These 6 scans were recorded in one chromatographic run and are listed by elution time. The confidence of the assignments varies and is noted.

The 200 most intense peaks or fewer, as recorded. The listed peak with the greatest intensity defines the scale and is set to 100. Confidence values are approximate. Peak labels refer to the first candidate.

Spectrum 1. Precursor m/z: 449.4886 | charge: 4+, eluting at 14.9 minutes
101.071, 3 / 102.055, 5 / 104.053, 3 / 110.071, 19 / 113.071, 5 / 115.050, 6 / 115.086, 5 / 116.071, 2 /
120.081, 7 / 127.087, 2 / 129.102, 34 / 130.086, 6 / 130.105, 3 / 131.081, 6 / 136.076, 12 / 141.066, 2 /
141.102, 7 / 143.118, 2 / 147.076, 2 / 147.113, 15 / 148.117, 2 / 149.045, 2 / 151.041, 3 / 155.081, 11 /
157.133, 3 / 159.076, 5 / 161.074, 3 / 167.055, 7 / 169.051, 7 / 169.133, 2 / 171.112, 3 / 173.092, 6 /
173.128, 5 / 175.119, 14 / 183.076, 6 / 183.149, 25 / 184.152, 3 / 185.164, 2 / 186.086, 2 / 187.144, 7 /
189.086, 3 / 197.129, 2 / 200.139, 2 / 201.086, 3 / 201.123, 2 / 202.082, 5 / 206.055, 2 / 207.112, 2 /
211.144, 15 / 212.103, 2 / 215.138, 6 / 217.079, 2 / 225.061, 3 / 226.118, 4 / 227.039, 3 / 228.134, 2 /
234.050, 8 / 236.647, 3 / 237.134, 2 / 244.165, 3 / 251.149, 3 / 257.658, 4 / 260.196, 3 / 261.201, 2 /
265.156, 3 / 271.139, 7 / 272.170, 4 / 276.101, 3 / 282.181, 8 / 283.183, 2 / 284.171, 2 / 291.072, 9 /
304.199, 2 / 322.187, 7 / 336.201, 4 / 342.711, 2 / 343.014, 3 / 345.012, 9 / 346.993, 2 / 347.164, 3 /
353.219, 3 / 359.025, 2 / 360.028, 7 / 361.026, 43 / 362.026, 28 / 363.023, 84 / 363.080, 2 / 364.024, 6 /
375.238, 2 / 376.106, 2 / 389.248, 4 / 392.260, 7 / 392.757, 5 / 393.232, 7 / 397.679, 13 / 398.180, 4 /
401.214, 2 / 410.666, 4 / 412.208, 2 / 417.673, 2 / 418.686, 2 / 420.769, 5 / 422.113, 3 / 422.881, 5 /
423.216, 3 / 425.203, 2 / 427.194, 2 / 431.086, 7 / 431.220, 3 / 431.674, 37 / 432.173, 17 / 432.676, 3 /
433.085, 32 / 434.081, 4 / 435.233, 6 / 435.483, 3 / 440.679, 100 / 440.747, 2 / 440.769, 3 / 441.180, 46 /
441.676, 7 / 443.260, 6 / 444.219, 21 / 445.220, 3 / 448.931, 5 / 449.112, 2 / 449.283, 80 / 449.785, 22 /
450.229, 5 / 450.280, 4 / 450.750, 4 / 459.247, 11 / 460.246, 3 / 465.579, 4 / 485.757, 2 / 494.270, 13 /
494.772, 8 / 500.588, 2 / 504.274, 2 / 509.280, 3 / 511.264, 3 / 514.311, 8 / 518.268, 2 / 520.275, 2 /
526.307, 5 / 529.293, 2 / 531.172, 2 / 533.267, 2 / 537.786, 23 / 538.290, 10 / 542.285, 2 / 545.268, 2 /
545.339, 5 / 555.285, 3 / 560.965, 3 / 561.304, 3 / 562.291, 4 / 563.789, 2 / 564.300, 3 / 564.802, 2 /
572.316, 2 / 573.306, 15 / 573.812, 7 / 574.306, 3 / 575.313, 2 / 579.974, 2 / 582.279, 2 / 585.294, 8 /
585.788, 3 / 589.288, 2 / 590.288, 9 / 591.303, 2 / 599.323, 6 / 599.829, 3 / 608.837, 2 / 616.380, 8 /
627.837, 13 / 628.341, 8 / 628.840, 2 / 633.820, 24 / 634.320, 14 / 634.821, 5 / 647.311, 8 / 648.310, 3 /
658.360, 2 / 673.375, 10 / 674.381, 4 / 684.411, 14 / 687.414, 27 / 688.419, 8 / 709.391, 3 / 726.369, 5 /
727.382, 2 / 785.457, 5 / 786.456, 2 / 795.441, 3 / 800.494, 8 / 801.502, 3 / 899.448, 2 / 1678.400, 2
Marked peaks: 175.119 -> y(1) +R; 347.164 -> y(3) +GD; 444.219 -> y(4) +P; 271.139 -> y(5)^2+ +P; 585.294 -> y(12)^2+; 633.820 -> y(13)^2+ +P; 422.881 -> y(13)^3+; 465.579 -> y(14)^3+ +K; 518.268 -> y(16)^3+ +SA; 401.214 -> b(3) +K(+114.04)SA; 265.156 -> b(4)^2+ +K; 599.323 -> b(11)^2+; 627.837 -> b(12)^2+ +G; 427.194 -> y(4)-NH3; 120.081 -> immonium F; 423.216 -> y(13)^3+ isotope; 445.220 -> y(4) isotope; 599.829 -> b(11)^2+ isotope; 628.341 -> b(12)^2+ isotope; 628.840 -> b(12)^2+ 2nd isotope; 634.320 -> y(13)^2+ isotope; 634.821 -> y(13)^2+ 2nd isotope
Possible peptides:
#1 K(+114.04)SAKPGGRPFGGPPGDR: 35%

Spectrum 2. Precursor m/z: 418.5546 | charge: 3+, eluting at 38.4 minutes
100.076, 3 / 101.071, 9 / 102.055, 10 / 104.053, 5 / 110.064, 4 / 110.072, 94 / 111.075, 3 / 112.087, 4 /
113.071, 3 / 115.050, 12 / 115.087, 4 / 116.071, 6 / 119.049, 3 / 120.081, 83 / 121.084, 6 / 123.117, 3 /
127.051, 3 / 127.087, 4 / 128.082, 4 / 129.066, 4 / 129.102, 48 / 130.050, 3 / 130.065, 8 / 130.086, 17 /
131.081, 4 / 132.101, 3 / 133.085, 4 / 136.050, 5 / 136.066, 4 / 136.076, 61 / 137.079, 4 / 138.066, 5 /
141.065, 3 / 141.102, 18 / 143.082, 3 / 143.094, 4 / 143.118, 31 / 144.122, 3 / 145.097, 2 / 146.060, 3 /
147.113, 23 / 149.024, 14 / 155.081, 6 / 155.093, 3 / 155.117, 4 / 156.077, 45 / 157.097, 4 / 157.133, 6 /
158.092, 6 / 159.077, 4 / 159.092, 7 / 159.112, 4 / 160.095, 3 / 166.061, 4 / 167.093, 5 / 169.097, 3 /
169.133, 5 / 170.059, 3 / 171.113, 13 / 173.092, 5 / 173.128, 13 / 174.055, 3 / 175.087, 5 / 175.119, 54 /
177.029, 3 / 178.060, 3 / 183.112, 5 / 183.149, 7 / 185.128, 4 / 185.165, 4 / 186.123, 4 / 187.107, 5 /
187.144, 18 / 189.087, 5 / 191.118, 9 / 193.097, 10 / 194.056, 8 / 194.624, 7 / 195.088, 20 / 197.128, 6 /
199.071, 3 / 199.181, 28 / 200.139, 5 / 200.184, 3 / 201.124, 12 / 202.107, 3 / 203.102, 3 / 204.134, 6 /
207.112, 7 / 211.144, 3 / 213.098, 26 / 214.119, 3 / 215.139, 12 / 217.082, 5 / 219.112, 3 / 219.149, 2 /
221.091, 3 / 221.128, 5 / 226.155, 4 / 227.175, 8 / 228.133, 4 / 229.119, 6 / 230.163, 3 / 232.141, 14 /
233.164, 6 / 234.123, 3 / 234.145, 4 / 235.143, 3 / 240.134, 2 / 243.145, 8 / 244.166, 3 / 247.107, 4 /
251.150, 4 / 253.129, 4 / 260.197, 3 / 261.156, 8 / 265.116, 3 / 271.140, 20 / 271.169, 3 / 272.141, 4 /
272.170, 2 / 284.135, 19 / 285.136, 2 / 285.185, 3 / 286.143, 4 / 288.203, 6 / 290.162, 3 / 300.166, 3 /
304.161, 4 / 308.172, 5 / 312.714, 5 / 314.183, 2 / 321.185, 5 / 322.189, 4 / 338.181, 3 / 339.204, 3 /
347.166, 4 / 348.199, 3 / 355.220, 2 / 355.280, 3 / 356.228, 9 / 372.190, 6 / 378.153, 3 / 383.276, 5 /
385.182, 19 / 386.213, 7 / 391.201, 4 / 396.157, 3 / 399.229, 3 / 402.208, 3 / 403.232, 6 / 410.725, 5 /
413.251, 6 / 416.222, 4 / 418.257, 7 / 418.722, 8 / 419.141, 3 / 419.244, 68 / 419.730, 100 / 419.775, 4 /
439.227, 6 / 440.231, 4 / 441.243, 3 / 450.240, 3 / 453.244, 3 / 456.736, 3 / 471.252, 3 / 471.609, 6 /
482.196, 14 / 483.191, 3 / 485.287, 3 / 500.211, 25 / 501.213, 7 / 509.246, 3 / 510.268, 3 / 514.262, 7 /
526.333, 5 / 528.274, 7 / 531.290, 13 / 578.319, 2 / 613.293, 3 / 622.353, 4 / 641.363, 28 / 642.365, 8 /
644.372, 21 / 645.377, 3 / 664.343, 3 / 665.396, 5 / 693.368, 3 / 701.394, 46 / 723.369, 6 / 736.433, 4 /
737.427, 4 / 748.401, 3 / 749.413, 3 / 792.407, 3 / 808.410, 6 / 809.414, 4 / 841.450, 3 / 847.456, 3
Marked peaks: no ion series assigned
Possible peptides: unassigned

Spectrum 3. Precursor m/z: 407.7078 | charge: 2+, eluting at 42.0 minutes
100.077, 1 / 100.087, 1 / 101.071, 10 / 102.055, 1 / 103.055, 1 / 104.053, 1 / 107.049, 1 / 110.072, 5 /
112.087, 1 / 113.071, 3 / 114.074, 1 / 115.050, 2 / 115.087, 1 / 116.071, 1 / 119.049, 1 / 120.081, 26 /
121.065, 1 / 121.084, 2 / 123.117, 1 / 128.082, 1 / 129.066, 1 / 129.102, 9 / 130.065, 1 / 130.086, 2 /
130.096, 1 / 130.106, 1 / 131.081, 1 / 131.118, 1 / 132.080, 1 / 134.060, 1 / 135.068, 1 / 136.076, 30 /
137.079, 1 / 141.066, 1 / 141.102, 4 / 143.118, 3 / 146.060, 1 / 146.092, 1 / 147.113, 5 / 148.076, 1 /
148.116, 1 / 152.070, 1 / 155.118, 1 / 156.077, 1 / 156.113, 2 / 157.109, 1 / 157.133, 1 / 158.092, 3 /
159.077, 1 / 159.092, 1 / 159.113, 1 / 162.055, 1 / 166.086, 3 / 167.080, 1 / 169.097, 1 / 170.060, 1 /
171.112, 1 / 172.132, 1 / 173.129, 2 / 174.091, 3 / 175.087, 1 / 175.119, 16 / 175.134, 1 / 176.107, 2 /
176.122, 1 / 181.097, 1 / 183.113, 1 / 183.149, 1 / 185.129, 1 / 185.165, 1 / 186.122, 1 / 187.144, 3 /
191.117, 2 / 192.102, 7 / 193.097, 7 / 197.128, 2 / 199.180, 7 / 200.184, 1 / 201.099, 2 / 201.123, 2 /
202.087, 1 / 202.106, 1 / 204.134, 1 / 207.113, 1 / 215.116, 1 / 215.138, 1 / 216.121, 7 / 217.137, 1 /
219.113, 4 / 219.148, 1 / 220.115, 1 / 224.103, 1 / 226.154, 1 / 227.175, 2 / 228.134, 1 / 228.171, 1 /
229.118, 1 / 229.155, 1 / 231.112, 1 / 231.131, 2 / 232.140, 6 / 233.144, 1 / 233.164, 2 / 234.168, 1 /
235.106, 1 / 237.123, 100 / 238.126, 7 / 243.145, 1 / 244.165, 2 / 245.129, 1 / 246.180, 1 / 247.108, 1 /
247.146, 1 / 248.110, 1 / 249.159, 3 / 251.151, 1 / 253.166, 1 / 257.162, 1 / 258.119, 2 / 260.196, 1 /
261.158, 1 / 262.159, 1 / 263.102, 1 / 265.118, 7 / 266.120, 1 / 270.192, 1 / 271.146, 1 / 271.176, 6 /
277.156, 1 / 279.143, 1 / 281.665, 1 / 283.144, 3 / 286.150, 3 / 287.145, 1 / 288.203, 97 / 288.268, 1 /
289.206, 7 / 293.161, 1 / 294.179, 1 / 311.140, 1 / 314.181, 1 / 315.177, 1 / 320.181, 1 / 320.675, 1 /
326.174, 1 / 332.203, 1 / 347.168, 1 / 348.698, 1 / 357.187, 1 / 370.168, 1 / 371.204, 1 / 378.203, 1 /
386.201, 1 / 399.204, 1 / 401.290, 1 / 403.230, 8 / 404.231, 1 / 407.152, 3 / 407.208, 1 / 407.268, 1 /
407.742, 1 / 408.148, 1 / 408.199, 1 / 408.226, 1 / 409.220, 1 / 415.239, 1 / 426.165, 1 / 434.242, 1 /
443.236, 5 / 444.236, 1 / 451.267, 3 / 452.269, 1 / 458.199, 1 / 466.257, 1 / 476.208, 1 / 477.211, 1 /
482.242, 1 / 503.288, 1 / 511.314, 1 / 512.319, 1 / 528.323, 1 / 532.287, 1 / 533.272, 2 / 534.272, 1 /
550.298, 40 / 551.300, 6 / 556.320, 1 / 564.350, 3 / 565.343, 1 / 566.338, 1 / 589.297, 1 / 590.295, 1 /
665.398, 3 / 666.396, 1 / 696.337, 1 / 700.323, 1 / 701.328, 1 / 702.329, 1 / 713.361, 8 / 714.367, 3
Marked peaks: 147.113 -> y(1) +K; 403.230 -> y(4) +ANA; 550.298 -> y(5) +F; 713.361 -> y(6) +Y; 357.187 -> y(6)^2+; 265.118 -> b(2) +TY; 129.102 -> y(1)-H2O; 130.086 -> y(1)-NH3; 201.123 -> y(2)-NH3; 314.181 -> y(3)-H2O; 386.201 -> y(4)-NH3; 533.272 -> y(5)-NH3; 696.337 -> y(6)-NH3; 247.108 -> b(2)-H2O; 237.123 -> a(2); 191.117 -> internal FA-CO; 219.113 -> internal FA; 283.144 -> internal YF-CO; 311.140 -> internal YF; 120.081 -> immonium F; 136.076 -> immonium Y; 121.084 -> immonium F isotope; 137.079 -> immonium Y isotope; 148.116 -> y(1) isotope; 220.115 -> internal FA isotope; 238.126 -> a(2) isotope; 266.120 -> b(2) isotope; 404.231 -> y(4) isotope; 534.272 -> y(5)-NH3 isotope; 551.300 -> y(5) isotope; 714.367 -> y(6) isotope
Possible peptides:
#1 TYFANAK: 70%

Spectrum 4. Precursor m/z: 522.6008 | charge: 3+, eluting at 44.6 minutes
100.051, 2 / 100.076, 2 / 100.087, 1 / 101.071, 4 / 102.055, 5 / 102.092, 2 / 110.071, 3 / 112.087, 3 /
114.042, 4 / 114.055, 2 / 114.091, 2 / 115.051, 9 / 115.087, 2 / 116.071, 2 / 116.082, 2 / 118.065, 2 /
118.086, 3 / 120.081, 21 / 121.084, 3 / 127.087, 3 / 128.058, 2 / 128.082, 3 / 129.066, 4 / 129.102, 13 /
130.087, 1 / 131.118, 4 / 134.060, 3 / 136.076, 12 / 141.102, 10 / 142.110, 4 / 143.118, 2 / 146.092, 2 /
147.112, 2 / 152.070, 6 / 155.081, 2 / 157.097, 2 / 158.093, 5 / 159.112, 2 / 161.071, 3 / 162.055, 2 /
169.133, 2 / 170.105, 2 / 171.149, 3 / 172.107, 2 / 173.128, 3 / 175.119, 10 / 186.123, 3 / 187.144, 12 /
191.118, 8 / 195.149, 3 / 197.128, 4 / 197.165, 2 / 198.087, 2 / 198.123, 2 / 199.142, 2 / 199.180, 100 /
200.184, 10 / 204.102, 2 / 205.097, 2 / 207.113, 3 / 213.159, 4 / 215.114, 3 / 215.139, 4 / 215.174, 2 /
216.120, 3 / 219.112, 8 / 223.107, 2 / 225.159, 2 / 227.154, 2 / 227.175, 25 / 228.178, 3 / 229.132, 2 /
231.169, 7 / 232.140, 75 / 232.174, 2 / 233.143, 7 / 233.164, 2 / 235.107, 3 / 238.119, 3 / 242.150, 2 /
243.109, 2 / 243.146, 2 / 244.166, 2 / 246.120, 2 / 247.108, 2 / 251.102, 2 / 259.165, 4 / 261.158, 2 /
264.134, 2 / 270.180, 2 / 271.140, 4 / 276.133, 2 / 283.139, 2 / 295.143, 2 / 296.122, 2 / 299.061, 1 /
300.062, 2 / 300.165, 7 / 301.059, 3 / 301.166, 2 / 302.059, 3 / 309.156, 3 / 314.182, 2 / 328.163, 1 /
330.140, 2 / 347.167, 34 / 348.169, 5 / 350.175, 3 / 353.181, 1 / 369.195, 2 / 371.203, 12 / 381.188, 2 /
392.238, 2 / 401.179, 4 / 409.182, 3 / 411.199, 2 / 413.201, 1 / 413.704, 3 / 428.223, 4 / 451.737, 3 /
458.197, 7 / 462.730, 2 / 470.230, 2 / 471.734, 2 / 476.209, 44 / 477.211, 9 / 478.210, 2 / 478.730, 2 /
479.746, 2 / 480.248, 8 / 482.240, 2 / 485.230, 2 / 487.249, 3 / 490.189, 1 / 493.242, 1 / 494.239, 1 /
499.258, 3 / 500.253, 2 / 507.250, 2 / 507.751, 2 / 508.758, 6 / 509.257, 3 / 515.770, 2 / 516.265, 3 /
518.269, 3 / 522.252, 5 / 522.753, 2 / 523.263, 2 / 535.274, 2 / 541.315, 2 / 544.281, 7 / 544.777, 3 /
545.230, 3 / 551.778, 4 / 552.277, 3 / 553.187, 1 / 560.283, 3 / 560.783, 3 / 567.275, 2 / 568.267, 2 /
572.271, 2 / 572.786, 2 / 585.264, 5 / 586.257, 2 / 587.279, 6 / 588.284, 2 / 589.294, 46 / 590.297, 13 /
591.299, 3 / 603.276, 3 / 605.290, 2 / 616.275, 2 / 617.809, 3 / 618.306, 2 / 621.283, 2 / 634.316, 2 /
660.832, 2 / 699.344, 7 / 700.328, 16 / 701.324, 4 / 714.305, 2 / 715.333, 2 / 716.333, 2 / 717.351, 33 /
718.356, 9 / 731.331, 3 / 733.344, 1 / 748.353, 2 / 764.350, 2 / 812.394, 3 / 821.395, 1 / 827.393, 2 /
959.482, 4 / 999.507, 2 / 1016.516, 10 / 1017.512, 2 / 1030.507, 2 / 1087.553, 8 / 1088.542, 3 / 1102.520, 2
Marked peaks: no ion series assigned
Possible peptides: no reliable match

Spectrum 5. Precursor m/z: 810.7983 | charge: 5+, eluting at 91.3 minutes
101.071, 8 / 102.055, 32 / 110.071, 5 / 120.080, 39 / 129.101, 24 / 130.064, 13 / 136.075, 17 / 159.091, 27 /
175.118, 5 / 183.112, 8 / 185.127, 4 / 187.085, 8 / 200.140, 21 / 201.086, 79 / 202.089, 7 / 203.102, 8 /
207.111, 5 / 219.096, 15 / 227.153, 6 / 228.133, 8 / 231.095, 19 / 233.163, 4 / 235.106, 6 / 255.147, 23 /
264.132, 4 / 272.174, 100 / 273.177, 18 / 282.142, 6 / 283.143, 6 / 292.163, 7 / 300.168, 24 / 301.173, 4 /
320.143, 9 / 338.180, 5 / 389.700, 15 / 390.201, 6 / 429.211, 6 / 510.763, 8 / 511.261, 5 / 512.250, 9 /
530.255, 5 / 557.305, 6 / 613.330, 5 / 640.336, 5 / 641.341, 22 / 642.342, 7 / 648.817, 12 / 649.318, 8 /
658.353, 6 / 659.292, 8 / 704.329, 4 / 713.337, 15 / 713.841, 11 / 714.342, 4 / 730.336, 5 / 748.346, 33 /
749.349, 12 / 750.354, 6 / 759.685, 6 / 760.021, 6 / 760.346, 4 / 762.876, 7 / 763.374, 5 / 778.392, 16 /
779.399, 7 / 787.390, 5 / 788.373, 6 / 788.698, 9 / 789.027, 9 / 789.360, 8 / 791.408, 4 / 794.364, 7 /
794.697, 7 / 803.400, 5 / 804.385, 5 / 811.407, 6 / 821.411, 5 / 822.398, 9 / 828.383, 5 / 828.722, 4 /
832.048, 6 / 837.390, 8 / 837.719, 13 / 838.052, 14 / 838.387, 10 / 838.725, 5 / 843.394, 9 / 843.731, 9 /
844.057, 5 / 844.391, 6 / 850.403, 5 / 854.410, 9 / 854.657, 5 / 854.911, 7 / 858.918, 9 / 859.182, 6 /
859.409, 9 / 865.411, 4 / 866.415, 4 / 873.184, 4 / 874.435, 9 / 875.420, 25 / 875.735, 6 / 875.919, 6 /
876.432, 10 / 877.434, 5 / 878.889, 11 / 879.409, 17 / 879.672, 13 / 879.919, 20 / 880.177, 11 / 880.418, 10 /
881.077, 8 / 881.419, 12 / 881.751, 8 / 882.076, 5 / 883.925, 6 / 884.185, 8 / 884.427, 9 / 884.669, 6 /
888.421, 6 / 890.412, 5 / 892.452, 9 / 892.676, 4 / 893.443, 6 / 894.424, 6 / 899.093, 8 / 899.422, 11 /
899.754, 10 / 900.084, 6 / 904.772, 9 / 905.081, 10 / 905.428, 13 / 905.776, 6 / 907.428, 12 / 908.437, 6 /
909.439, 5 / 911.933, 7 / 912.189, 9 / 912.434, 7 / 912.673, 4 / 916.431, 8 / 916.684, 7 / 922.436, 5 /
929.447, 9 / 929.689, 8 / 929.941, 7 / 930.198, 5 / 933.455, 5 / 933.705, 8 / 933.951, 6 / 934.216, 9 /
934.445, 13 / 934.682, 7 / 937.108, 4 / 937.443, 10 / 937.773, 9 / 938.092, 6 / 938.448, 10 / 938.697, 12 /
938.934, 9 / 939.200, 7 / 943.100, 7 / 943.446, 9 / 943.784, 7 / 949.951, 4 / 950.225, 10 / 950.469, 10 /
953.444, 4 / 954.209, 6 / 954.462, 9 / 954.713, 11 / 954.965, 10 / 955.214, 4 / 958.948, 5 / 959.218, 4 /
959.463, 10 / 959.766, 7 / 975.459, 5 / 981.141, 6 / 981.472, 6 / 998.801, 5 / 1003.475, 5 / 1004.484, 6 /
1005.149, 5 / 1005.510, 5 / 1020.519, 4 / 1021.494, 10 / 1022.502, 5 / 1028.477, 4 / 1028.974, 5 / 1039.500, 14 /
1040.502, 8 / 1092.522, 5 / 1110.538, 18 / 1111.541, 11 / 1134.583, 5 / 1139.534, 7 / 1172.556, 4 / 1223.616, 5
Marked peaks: no ion series assigned
Possible peptides: no reliable match

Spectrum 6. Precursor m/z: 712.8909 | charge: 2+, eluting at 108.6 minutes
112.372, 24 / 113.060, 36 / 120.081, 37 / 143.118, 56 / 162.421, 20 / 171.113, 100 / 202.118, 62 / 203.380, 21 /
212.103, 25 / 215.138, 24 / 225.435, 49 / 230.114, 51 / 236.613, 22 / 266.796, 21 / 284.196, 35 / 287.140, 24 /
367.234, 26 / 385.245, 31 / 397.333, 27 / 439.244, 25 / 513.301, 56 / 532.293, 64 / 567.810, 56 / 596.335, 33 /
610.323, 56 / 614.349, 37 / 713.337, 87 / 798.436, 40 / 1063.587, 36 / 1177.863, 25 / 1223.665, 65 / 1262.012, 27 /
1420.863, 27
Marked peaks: no ion series assigned
Possible peptides: no confident match

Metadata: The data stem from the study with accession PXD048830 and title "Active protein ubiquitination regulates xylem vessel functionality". The sample derives from Arabidopsis thaliana. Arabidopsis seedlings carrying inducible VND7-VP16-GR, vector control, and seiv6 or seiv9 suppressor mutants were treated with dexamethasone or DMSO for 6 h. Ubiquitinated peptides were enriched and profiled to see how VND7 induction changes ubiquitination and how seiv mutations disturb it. Urea lysis, filter-aided trypsin digestion, K-ε-GG immunoaffinity enrichment of ubiquitinated peptides, label-free; EASY-nLC 1200 C18 115 min gradient, Q Exactive Plus, data-dependent TOP15. Conditions of this sample: material: seedling; treatment: dexamethasone (DEX); dose: 10 uM; time: 6 h; medium: Murashige and Skoog medium; extract: ubiquitin remnant (K-ε-GG) peptide immunoprecipitation. Proteins were digested with trypsin. The fragmentation method was HCD, and the measurements were made on Q Exactive Plus.